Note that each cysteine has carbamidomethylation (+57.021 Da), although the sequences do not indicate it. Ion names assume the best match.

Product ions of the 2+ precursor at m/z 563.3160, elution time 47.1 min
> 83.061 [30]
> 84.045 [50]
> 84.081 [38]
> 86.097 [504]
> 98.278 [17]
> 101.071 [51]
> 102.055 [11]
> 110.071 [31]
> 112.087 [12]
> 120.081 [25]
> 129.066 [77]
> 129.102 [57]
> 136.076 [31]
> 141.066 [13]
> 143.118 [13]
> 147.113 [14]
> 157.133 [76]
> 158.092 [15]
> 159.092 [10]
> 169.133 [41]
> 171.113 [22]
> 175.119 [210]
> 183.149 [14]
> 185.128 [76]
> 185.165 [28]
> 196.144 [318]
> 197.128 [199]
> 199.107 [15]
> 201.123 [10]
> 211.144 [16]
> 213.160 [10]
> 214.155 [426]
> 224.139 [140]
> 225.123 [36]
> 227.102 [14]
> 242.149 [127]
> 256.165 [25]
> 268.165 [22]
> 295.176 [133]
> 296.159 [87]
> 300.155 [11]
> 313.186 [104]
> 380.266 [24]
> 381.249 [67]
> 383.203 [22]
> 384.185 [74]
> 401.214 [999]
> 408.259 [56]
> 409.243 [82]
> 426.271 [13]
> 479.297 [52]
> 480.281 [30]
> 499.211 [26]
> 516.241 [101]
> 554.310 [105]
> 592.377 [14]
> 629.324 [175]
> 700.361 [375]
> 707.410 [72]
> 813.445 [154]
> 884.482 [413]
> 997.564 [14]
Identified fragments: {"y1 +R": 175.119, "y3 +PE": 401.214, "y4 +D": 516.241, "y5 +I": 629.324, "y6 +A": 700.361, "y7 +L": 813.445, "y8 +A": 884.482, "y9 +I": 997.564, "b2 +QI": 242.149, "b3 +A": 313.186, "b4 +L": 426.271, "y1-NH3": 158.092, "y3-H2O": 383.203, "y3-NH3": 384.185, "y4-NH3": 499.211, "b2-H2O": 224.139, "b2-NH3": 225.123, "b3-H2O": 295.176, "b3-NH3": 296.159, "b4-H2O": 408.259, "b4-NH3": 409.243, "b5-H2O": 479.297, "b5-NH3": 480.281, "b6-H2O": 592.377, "b7-H2O": 707.410, "a1": 101.071, "a2": 214.155, "prec-H2O^2": 554.310, "int(IA-CO)": 157.133, "int(IA)": 185.128, "int(PE-CO)": 199.107, "int(PE)": 227.102, "int(ALA)": 256.165, "int(AID)": 300.155, "imm E-H2O": 84.045, "imm L/I": 86.097, "imm E": 102.055, "imm R-NH3": 112.087}
Suggested sequence: QIALAIDPER (prob. 99%)
Molecular formula: C49H84N14O16; Monoisotopic mass: 1124.6190 Da; Precursor mass error: -1.4 ppm; Matched intensity: 81%; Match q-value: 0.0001; Order not fixed by the main ion series: P8-E9

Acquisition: Organism: Moorella thermoacetica ATCC 39073. The study asks how sporulation temperature affects the structure and protein composition of Moorella thermoacetica spores. Spores were produced at the optimal (55 °C) or low-limit (45 °C) temperature, and total spore protein extracts were compared by label-free shotgun proteomics on three biological replicates per temperature. Sample conditions: strain: ATCC 39073; material: spores; treatment: sporulation at 55 °C; medium: meat liver agar; extract: total spore protein extract. Proteins were proteolysed with trypsin. Mass spectrometer Exactive Plus, fragmentation HCD.